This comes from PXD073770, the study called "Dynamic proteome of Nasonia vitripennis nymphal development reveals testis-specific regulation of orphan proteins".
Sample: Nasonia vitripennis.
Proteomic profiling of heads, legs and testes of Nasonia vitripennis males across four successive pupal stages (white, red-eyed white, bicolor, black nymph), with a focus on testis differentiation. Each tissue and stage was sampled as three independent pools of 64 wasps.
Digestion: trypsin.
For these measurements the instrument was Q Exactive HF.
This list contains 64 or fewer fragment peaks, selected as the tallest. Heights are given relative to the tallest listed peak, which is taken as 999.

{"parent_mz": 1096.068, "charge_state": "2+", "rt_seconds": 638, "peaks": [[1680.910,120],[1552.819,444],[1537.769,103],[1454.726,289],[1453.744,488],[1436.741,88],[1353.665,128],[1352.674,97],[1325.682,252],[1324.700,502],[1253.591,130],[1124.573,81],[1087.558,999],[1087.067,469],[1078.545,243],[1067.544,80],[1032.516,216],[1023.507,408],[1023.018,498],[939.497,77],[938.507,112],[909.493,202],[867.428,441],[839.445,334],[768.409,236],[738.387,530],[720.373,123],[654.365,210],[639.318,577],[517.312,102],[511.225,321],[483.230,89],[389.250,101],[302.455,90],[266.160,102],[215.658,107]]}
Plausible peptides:
1) SGQTHKVEGTVEVANHQGGKK (prob. 0.99)
Modifications: none; Formula: C91H151N31O32; Calculated monoisotopic mass: 2190.1141 Da; Intensity explained: 81%; Bond coverage: 13 of 20; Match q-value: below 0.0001; Protein match: Apolipophorins (100120378, A0A7M7G5E8); Position in protein: 1118-1138; Stretches of unproven order: S1-T4, G9-V11, G18-K20
Fragment ions:
| m/z | ion |
|---|---|
| 266.160 | int(HK) |
| 389.250 | y4 |
| 483.230 | a5 |
| 511.225 | b5 |
| 517.312 | y5 |
| 639.318 | b6 |
| 654.365 | y6 |
| 720.373 | b7-H2O |
| 738.387 | b7 |
| 768.409 | y7 |
| 839.445 | y8 |
| 867.428 | b8 |
| 909.493 | y17^2 |
| 938.507 | y9 |
| 1023.018 | b20^2 |
| 1067.544 | y10 |
| 1087.067 | precursor-H2O^2 |
| 1087.558 | precursor-NH3^2 |
| 1124.573 | b11 |
| 1253.591 | b12 |
| 1324.700 | y13 |
| 1352.674 | b13 |
| 1436.741 | y14-NH3 |
| 1453.744 | y14 |
| 1537.769 | b15 |
| 1552.819 | y15 |
| 1680.910 | y16 |